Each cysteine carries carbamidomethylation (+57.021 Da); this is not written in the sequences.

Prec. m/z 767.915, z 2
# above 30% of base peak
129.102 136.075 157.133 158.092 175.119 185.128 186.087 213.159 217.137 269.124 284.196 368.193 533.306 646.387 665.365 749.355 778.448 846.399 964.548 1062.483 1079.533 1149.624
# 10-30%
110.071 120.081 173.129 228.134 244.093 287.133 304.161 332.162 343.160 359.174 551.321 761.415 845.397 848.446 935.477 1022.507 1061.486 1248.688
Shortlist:
1. NATVGQSVLNIQYK, confident
Modified residues: none | Monoisotopic mass: 1533.8151 Da | Protein match: Peroxisome biogenesis factor 2 (Pex2, Q91YZ5) | Precursor neutral mass: 1533.815 Da
Peak labels:
269.124: b3-H2O
1149.624: y10
186.087: b2
964.548: y8
158.092: a2
778.448: y6
129.102: y1-H2O
368.193: b4-H2O
136.075: imm Y
665.365: y5
287.133: b3
1248.688: y11
761.415: y6-NH3
551.321: y4
Likely interfering peptide: LAM[+15.9949]LQEHVGNLGSSSDLASTVR [z=3] - y1 175.119, b2 185.128, b3 332.162, y5 533.306, y6 646.387, y8 848.446, y9 935.477, y10 1022.507, y11 1079.533

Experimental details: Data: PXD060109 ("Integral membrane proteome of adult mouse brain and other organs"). The sample material stems from Mus musculus. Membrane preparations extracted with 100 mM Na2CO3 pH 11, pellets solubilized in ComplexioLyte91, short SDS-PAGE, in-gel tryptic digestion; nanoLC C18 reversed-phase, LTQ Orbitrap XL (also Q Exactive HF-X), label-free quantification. Recorded for this sample: genotype: wild type; material: intestine; extract: integral membrane fraction (carbonate-extracted); time: adult. Proteolytic enzyme: trypsin.